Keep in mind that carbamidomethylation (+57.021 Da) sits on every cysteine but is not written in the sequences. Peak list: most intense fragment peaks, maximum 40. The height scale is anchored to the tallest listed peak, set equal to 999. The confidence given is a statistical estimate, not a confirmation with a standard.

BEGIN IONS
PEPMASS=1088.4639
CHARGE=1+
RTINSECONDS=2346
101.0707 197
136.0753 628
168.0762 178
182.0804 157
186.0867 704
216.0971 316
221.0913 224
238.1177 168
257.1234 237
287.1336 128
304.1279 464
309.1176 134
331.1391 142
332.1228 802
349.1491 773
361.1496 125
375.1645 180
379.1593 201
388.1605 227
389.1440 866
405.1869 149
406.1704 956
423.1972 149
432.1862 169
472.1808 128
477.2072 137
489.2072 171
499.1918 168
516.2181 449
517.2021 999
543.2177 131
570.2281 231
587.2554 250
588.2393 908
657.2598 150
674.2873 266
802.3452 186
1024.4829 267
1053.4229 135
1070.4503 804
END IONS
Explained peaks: 101.0707 a1; 136.0753 imm(Y); 182.0804 y1; 186.0867 b2; 216.0971 internal SQ; 221.0913 internal GY; 257.1234 internal GQA; 287.1336 internal QAS; 349.1491 b3; 379.1593 y3-H2O; 406.1704 b4; 516.2181 b5-H2O; 517.2021 b5-NH3; 587.2554 b6-H2O; 588.2393 b6-NH3; 674.2873 b7-H2O; 802.3452 b8-H2O; 1070.4503 prec-H2O
Sequence: QGYGQASQSY
ID confidence: 90%
Mods: none
Chemical formula: C46H65N13O18
Matched intensity: 61%
Backbone bonds with an ion: 4 of 9
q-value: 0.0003
Source protein: TATA-binding protein-associated factor 2N (TAF15, Q92804)
Neutral mass: 1087.457 Da
Order not shown by the fragments: Q1-G2, Q5-S9

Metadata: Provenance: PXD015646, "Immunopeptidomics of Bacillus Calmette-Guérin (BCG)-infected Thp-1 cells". Experimental condition: organism: Homo sapiens infected with Mycobacterium bovis BCG; strain: THP-1; material: macrophage-like cells (PMA-differentiated); treatment: infection with BCG-GFP; extract: HLA class I-bound peptides (W6/32 immunoprecipitation); fraction: pooled odd HPLC fractions. The peptides were not produced by a protease digestion step. The instrument used was Orbitrap Fusion Lumos.